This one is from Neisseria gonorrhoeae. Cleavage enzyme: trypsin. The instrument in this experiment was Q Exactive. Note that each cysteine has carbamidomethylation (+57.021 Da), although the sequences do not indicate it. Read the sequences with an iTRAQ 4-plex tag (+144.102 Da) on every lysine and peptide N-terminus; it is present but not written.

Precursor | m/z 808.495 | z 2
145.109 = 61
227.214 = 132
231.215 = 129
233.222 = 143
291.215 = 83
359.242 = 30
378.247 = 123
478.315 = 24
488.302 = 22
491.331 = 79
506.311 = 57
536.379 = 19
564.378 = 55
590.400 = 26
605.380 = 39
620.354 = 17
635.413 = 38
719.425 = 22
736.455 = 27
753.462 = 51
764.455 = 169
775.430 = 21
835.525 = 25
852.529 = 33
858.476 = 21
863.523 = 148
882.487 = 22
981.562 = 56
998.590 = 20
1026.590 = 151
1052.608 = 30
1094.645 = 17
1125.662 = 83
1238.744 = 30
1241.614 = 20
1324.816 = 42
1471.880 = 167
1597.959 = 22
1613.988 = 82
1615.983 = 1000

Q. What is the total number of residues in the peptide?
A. Peptide length = 10 residues.

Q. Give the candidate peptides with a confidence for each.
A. FKAEVYVLSK
How sure: 0.99
Other possibilities: none

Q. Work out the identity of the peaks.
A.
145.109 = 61 [intact tag]
227.214 = 132 [unknown]
231.215 = 129 [unknown]
233.222 = 143 [unknown]
291.215 = 83 [y(1)]
359.242 = 30 [unknown]
378.247 = 123 [y(2)]
478.315 = 24 [unknown]
488.302 = 22 [unknown]
491.331 = 79 [y(3)]
506.311 = 57 [unknown]
536.379 = 19 [a(2)]
564.378 = 55 [b(2)]
590.400 = 26 [y(4)]
605.380 = 39 [unknown]
620.354 = 17 [unknown]
635.413 = 38 [b(3)]
719.425 = 22 [unknown]
736.455 = 27 [a(4)]
753.462 = 51 [y(5)]
764.455 = 169 [b(4)]
775.430 = 21 [unknown]
835.525 = 25 [a(5)]
852.529 = 33 [y(6)]
858.476 = 21 [unknown]
863.523 = 148 [b(5)]
882.487 = 22 [unknown]
981.562 = 56 [y(7)]
998.590 = 20 [a(6)]
1026.590 = 151 [b(6)]
1052.608 = 30 [y(8)]
1094.645 = 17 [unknown]
1125.662 = 83 [b(7)]
1238.744 = 30 [b(8)]
1241.614 = 20 [unknown]
1324.816 = 42 [y(9)]
1471.880 = 167 [unknown]
1597.959 = 22 [unknown]
1613.988 = 82 [unknown]
1615.983 = 1000 [p]

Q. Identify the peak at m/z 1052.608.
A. The peak at m/z 1052.608 belongs to y(8), i.e. the last 8 residues (AEVYVLSK), charge 1+.